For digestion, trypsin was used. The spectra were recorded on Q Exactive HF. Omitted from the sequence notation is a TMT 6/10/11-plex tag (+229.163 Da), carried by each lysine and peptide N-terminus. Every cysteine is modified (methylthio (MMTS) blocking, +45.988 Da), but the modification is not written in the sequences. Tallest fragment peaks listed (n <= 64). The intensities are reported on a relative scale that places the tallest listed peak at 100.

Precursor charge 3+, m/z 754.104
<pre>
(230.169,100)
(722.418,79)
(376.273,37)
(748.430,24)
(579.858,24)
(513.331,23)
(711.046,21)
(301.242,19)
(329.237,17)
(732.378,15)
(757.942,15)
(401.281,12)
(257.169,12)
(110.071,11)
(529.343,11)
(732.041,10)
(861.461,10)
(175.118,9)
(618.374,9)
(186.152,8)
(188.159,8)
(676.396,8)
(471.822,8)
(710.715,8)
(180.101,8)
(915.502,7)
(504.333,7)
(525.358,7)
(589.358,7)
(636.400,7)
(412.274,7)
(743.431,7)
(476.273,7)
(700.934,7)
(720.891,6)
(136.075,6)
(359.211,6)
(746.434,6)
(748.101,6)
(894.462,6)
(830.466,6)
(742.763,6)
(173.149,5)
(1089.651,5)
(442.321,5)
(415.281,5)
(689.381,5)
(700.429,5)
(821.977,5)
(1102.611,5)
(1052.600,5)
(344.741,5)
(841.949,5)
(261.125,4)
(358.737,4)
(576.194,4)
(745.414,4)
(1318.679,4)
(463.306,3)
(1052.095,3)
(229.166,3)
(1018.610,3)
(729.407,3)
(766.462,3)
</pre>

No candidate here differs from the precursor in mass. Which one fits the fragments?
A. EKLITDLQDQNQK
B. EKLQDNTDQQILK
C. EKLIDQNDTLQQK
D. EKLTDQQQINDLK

A fits best. Totals of matched b and y ions: 16 for A, 4 for B, 8 for C and 4 for D.

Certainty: 99%
Peak annotations: tag ion = 230.17, b2^2 = 358.74, b1 = 359.21, y1 = 376.27, b3^2 = 415.28, b4-NH3^2 = 463.31, b4^2 = 471.82, y2 = 504.33, b6^2 = 579.86, y3 = 618.37, b7^2 = 636.40, b8^2 = 700.43, b8^2 M+1 = 700.93, y4-NH3 = 729.41, y4 = 746.43, precursor-H2O^3 = 748.10, precursor-NH3^3 = 748.43, b9^2 = 757.94, b10^2 = 821.98, y5 = 861.46, y7 = 1102.61, y9 = 1318.68